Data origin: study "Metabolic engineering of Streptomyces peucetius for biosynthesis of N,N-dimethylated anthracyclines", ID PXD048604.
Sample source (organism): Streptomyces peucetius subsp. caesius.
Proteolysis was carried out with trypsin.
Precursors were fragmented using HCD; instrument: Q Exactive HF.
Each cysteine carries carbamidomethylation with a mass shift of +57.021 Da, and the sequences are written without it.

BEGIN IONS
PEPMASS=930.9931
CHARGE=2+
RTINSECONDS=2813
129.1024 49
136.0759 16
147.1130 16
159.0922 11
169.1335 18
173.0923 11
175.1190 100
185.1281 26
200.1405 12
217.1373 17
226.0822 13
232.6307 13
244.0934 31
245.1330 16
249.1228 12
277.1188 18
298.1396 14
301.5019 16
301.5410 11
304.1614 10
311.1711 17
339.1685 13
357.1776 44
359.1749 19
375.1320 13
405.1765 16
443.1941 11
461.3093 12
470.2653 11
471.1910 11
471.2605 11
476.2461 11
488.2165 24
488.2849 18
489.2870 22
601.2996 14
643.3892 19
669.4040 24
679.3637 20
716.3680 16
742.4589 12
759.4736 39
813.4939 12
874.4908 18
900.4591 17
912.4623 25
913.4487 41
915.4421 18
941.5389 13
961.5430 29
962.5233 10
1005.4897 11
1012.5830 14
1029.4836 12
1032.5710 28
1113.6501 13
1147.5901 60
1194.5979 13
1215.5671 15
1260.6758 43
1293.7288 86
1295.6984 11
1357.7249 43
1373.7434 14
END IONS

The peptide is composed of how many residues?
Length: 19 residues.

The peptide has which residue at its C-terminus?
It is arginine (R).

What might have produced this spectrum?
1. FEAGVPM[Oxidation]TAQAVGLGAAVR (very likely)

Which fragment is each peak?
175.1190 y1 | 249.1228 a2 | 277.1188 b2 | 357.1776 EAGV internal | 405.1765 b4 | 601.2996 b6 | 643.3892 y7 | 679.3637 y14++ | 742.4589 y8 | 813.4939 y9 | 1012.5830 y11 | 1113.6501 y12 | 1260.6758 y13 | 1293.7288 y14-CH4SO | 1357.7249 y14